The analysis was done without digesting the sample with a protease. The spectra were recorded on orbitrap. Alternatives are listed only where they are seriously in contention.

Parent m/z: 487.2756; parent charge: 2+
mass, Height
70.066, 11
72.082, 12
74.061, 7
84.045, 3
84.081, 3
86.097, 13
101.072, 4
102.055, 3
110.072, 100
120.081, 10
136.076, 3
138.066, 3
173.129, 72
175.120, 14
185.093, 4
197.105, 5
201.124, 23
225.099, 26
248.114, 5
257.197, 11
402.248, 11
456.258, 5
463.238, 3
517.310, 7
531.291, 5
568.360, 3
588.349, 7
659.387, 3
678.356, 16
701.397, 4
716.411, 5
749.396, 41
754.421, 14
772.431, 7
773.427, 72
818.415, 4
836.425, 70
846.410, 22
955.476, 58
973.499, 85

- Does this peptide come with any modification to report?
  Negative.

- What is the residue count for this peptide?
  Residue count: 11.

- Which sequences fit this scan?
  TVGGAAGVVSR
Probability: 99%

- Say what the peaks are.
  Imm-V	72.08
a1	74.06
a2	173.13
y1	175.12
b2	201.12
y5	517.31
y6	588.35
y7	659.39
y8	716.41
y9	773.43
Looks chimeric with: HSAFEVGAR (2+, m/z 487.25): b2 225.10, y4 402.25, y5 531.29, y6 678.36, y7 749.40, y8 836.43